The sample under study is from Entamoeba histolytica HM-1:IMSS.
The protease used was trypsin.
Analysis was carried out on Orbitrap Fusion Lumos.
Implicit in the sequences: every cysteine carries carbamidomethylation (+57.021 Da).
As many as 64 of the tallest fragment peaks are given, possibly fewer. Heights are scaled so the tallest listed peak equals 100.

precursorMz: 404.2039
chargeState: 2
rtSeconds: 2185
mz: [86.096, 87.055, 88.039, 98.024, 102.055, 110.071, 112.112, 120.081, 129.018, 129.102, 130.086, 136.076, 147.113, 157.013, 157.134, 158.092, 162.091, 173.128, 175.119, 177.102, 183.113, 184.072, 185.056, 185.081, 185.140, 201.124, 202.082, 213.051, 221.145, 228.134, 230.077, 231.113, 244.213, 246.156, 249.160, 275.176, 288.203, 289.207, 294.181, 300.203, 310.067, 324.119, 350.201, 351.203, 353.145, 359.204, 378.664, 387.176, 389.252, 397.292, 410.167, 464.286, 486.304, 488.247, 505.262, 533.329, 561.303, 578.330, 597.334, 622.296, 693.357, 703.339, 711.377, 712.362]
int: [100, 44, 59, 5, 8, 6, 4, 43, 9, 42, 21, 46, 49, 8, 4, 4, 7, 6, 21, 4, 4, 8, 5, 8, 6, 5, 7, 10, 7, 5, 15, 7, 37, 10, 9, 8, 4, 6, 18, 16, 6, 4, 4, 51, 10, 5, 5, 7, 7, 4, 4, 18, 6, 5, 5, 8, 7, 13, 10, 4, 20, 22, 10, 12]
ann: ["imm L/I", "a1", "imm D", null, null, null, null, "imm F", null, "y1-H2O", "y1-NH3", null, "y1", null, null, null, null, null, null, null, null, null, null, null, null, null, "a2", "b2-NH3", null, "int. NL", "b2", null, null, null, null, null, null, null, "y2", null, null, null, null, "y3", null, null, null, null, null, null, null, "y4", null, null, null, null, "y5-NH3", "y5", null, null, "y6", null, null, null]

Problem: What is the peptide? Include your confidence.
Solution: {"NDNLGFK": "high, 99%"}

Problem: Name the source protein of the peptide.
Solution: Sulfite exporter TauE/SafE family protein (EHI_078310, C4M550), residues 438 to 444.